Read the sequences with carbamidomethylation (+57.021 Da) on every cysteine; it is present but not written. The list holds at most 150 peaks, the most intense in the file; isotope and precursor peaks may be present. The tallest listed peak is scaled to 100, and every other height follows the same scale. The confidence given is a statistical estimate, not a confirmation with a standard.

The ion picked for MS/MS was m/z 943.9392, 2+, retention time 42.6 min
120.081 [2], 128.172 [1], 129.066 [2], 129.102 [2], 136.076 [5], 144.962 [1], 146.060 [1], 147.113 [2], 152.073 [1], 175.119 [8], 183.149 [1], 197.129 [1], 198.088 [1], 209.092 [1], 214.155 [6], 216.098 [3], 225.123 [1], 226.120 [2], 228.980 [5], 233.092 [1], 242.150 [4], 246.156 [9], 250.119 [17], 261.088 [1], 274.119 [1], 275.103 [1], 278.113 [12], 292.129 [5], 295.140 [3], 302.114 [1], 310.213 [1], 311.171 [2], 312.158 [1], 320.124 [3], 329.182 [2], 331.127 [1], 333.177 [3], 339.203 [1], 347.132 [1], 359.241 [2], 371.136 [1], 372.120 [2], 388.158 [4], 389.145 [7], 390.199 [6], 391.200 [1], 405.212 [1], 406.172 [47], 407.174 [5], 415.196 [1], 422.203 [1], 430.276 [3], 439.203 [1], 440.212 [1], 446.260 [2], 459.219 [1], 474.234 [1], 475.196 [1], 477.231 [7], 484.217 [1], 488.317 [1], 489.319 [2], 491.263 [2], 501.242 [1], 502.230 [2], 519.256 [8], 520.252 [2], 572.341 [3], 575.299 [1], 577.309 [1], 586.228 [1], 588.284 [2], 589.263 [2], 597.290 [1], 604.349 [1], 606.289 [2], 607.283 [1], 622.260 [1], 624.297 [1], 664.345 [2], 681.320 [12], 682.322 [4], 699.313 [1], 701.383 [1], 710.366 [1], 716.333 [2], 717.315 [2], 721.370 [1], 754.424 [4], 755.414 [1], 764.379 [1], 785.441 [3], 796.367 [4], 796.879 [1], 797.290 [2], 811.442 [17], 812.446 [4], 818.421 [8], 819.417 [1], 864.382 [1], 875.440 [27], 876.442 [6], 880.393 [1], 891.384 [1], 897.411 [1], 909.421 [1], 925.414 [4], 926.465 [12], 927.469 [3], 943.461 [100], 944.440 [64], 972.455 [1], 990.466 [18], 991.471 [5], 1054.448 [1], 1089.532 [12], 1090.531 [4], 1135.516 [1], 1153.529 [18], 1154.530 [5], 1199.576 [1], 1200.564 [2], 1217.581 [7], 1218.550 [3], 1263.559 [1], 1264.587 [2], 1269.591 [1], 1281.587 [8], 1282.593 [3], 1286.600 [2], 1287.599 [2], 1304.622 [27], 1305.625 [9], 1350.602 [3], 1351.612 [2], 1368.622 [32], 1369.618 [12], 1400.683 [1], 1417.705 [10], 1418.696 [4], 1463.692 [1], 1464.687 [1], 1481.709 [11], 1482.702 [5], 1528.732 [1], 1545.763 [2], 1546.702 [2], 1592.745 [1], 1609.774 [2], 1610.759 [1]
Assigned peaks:
m/z 175.119: y1
m/z 246.156: y2
m/z 359.241: y3
m/z 430.276: y4
m/z 577.309: y5
m/z 664.345: y6
m/z 721.370: y7
m/z 818.421: y8
m/z 875.440: y9
m/z 990.466: y10
m/z 1153.529: y11
m/z 1281.587: y12
m/z 1368.622: y13
m/z 1481.709: y14
m/z 1609.774: y15
m/z 278.113: b2
m/z 406.172: b3
m/z 519.256: b4
m/z 606.289: b5
m/z 897.411: b7
m/z 754.424: y8-CH4SO
m/z 811.442: y9-CH4SO
m/z 926.465: y10-CH4SO
m/z 972.455: y10-H2O
m/z 1089.532: y11-CH4SO
m/z 1135.516: y11-H2O
m/z 1304.622: y13-CH4SO
m/z 1350.602: y13-H2O
m/z 1417.705: y14-CH4SO
m/z 1463.692: y14-H2O
m/z 1464.687: y14-NH3
m/z 1545.763: y15-CH4SO
m/z 1592.745: y15-NH3
m/z 796.879: y15-NH3^2
m/z 261.088: b2-NH3
m/z 388.158: b3-H2O
m/z 389.145: b3-NH3
m/z 501.242: b4-H2O
m/z 502.230: b4-NH3
m/z 588.284: b5-H2O
m/z 589.263: b5-NH3
m/z 716.333: b6-H2O
m/z 717.315: b6-NH3
m/z 880.393: b7-NH3
m/z 250.119: a2
m/z 491.263: a4
m/z 198.088: int(SQ-H2O)
m/z 214.155: int(QI-CO)
m/z 216.098: int(SQ)
m/z 242.150: int(QI)
m/z 292.129: int(YQ)
m/z 311.171: int(QIS-H2O)
m/z 329.182: int(QIS)
m/z 405.212: int(YQI)
m/z 136.076: imm(Y)
m/z 407.174: b3 iso1
m/z 812.446: y9-CH4SO iso1
m/z 819.417: y8 iso1
m/z 876.442: y9 iso1
m/z 927.469: y10-CH4SO iso1
m/z 991.471: y10 iso1
m/z 1090.531: y11-CH4SO iso1
m/z 1154.530: y11 iso1
m/z 1282.593: y12 iso1
m/z 1305.625: y13-CH4SO iso1
m/z 1351.612: y13-H2O iso1
m/z 1369.618: y13 iso1
m/z 1418.696: y14-CH4SO iso1
m/z 1482.702: y14 iso1
Call: NYQISQYDGPGSM[Oxidation]AIAR [confident]
Mods: oxidation on M13
Elemental formula: C80H123N23O28S
Monoisotopic mass: 1885.8629 Da
Share of listed intensity explained: 59%
Cleavages seen: 15 of 16
Neutral mass: 1885.864 Da
Residues whose order the peaks leave open: N1-Y2

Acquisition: Sample conditions: organism: Metallosphaera javensis and Candidatus Micrarchaeota ARM-1; material: whole cells; treatment: co-culture with symbiont ARM-1. Protease used: trypsin. The spectra come from Orbitrap Exploris 480, and fragmentation was by HCD.